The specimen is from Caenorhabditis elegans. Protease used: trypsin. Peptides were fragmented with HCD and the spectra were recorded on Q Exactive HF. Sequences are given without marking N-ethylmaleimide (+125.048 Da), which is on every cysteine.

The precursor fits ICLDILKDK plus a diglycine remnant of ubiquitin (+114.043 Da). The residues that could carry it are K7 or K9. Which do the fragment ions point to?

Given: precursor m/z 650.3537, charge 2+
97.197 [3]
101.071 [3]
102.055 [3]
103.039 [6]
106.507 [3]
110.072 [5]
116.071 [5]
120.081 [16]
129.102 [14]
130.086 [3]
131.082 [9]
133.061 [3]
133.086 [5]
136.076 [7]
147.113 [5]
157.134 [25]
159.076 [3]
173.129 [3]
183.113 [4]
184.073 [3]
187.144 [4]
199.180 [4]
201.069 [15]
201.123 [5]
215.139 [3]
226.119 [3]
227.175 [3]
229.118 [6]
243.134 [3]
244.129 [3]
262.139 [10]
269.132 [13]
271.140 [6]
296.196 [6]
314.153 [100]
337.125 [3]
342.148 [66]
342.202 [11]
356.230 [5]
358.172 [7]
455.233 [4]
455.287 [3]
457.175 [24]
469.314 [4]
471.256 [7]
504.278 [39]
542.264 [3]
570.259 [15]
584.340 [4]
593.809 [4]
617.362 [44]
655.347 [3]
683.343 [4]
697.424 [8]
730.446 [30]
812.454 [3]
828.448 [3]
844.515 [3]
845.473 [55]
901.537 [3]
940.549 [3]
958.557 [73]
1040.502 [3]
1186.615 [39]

The site of modification is K7; the peptide is ICLDILK(+114.04)DK. Compatible with y1 at 147.113 and y2 at 262.139: K7. Not compatible: K9.

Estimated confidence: very high
Annotated peaks:
* 147.113 = y1
* 262.139 = y2
* 504.278 = y3
* 617.362 = y4
* 730.446 = y5
* 845.473 = y6
* 958.557 = y7
* 1186.615 = y8
* 593.809 = y8²⁺
* 342.148 = b2
* 455.233 = b3
* 570.259 = b4
* 683.343 = b5
* 129.102 = y1-H2O
* 130.086 = y1-NH3
* 244.129 = y2-H2O
* 828.448 = y6-NH3
* 940.549 = y7-H2O
* 314.153 = a2
* 542.264 = a4
* 655.347 = a5
* 199.180 = IL-CO internal
* 201.123 = LD-CO internal
* 227.175 = IL internal
* 229.118 = LD internal
* 342.202 = LDI internal
* 356.230 = LK(+114.04) internal
* 358.172 = K(+114.04)D internal
* 455.287 = LDIL internal
* 457.175 = CLD internal
* 469.314 = ILK(+114.04) internal
* 471.256 = LK(+114.04)D internal
* 584.340 = DILK(+114.04) internal